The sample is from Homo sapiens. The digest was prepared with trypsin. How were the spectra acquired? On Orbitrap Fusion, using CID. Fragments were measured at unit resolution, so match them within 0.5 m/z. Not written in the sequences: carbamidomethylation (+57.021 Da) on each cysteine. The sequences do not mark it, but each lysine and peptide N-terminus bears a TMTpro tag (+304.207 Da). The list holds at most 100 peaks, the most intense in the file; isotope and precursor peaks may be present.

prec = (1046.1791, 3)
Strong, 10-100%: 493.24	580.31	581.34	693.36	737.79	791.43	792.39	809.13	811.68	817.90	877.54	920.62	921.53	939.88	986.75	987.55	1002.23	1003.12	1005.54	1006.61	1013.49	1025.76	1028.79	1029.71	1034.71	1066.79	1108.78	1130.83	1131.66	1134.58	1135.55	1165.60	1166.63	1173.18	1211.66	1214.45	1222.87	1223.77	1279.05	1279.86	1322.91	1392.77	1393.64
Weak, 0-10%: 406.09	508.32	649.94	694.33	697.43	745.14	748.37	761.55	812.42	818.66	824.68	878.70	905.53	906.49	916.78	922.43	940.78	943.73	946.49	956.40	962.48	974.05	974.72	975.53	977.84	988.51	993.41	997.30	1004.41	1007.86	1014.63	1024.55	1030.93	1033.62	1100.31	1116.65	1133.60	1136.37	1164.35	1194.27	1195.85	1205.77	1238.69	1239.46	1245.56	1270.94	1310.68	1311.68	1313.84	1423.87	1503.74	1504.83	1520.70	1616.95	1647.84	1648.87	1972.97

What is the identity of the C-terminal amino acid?
Arginine, R.

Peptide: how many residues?
Length: 27 residues.

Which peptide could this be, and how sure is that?
TGDGLEGAEPSGQLQNIDEEVISSACR
Reliability: near certain

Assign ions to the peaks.
1134.58	b_9
1002.23	y_18^2+
986.75	b_17^2+
580.31	y_5
1222.87	b_21^2+
1135.55	b_9 isotope
1165.60	y_10
1279.05	b_22^2+
693.36	y_6
1005.54	b_8
1108.78	b_19^2+
1392.77	y_12
1006.61	b_8 isotope
877.54	b_6
493.24	y_4
1173.18	b_20^2+
921.53	y_8
1130.83	y_21^2+
1322.91	b_23^2+
809.13	b_14^2+
1166.63	y_10 isotope
1066.79	y_19^2+
581.34	y_5 isotope
1393.64	y_12 isotope
694.33	y_6 isotope
1520.70	y_13
1313.84	b_23-H2O^2+
1164.35	b_20-H2O^2+
1616.95	b_14
1503.74	b_13
748.37	b_5
878.70	b_6 isotope
1116.65	b_9-H2O
922.43	y_8 isotope
1504.83	b_13 isotope
1033.62	y_9-NH3